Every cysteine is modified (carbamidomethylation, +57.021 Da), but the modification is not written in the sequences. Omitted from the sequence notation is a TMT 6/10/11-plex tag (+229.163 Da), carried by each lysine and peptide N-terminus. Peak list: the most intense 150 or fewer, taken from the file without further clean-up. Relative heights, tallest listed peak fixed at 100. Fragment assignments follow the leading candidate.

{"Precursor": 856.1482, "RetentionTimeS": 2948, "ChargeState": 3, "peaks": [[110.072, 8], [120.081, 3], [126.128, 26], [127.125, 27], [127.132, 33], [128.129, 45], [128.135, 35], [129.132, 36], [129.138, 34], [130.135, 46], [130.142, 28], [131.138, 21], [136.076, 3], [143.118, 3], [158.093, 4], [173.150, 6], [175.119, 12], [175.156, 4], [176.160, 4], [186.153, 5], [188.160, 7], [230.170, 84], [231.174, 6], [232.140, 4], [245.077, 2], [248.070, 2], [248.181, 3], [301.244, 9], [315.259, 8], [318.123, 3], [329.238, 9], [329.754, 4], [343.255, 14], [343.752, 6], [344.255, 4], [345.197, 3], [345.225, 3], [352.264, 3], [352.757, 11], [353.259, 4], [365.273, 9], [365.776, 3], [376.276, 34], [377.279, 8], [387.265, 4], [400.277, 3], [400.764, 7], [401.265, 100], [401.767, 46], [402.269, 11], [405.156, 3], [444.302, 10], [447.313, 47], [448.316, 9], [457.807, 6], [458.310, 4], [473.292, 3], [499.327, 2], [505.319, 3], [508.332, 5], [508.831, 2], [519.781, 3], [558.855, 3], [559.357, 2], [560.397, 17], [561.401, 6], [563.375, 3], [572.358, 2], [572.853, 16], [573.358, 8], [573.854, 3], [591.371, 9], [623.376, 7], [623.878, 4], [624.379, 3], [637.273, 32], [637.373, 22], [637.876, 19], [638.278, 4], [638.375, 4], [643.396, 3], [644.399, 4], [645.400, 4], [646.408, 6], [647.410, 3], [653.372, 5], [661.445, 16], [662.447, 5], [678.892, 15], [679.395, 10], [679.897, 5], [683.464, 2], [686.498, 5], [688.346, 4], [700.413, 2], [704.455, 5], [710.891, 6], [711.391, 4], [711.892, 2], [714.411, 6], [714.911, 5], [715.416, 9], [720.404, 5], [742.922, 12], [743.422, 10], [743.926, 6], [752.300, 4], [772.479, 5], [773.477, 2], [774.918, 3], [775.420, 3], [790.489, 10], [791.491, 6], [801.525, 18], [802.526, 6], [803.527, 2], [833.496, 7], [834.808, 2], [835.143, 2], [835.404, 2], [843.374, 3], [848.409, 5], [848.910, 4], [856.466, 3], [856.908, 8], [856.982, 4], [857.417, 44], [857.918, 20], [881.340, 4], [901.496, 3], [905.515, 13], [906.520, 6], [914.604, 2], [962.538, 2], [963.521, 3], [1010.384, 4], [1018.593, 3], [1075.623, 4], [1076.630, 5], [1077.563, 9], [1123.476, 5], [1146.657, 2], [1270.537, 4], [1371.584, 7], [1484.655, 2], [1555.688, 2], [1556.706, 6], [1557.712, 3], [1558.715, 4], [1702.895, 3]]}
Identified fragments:
- tag reporter, 126.13
- tag reporter, 127.13
- tag reporter, 127.13
- tag reporter, 128.13
- tag reporter, 128.14
- tag reporter, 129.13
- tag reporter, 129.14
- tag reporter, 130.14
- tag reporter, 130.14
- tag reporter, 131.14
- whole tag, 230.17
- whole tag+i, 231.17
- internal DE, 245.08
- a1, 301.24
- b1, 329.24
- y1, 376.28
- y1+i, 377.28
- b3^2, 401.27
- b3^2+i, 401.77
- b3^2+2i, 402.27
- y2, 447.31
- y2+i, 448.32
- b4^2, 457.81
- b4^2+i, 458.31
- internal KN[+0.9840], 473.29
- b5-18^2, 499.33
- b5^2, 508.33
- b5^2+i, 508.83
- y3, 560.40
- y3+i, 561.40
- b6^2, 572.85
- b6^2+i, 573.36
- b7^2, 637.37
- b7^2+i, 637.88
- b7^2+2i, 638.38
- y4, 661.45
- y4+i, 662.45
- b2, 686.50
- b8^2, 710.89
- b8^2+i, 711.39
- b8^2+2i, 711.89
- y5-18, 772.48
- y5-18+i, 773.48
- b10^2, 774.92
- b10^2+i, 775.42
- y5, 790.49
- y5+i, 791.49
- b3, 801.53
- b3+i, 802.53
- b3+2i, 803.53
- p-64^3, 834.81
- p-64^3+i, 835.14
- y6, 905.52
- y6+i, 906.52
- b4, 914.60
- y7, 1018.59
- y8, 1075.62
- y8+i, 1076.63
- y9, 1146.66
Peptide call: VKN[+0.9840]LTEEM[+15.9949]AGLDETIAK
Estimated confidence: firm
Mods: deamidation on N3 and oxidation on M8
Formula: C103[13C]12H195N22[15N]3O37S
Calculated monoisotopic mass: 2565.4180 Da
Mass error: +1.9 ppm
Matched intensity: 64%
Backbone bonds with an ion: 16 of 16
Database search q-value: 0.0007
Residues the ladder does not order: none

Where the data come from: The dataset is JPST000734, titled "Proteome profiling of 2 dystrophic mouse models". Sampled organism(s): Mus musculus. Recorded for this sample: strain: C57BL/6 background; material: tibialis anterior muscle; health: mixed: healthy and Duchenne muscular dystrophy models; time: 16 weeks of age; multiplexed genotypes: wild type, mdx, mdx52 (3 mice each); fraction: IEF fraction 25. The digest was prepared with trypsin. Spectra were acquired by HCD fragmentation; the instrument was Q Exactive.